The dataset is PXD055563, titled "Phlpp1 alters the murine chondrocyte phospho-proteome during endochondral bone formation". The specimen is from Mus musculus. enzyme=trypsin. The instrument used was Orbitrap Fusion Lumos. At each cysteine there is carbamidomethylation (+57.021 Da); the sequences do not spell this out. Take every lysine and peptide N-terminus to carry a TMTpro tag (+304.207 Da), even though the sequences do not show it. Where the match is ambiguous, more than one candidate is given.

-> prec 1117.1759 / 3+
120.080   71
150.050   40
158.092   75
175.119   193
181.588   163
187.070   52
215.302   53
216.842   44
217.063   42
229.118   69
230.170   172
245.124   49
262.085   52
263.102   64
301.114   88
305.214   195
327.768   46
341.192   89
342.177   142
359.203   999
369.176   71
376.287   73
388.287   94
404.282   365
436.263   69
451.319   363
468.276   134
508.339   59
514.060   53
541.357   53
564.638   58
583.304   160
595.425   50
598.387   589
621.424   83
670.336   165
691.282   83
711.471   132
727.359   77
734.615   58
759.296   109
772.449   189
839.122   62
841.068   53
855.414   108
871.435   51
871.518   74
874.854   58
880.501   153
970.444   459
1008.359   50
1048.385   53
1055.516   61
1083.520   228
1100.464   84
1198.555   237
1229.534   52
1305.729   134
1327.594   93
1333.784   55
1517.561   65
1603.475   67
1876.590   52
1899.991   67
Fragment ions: 120.080 (imm F), 301.114 (int GQD), 305.214 (tag ion), 342.177 (int NNI), 451.319 (y1), 468.276 (b1), 583.304 (b2), 598.387 (y2), 670.336 (b3), 711.471 (y3), 727.359 (b4), 855.414 (b5), 970.444 (b6), 1083.520 (b7), 1198.555 (b8), 1327.594 (b9)
Suggested sequence: YDSGQDLDEEGM[Oxidation]NMGDFDANNIFK, probability 50%; YDSGQDLDEEGMNM[Oxidation]GDFDANNIFK, probability 45%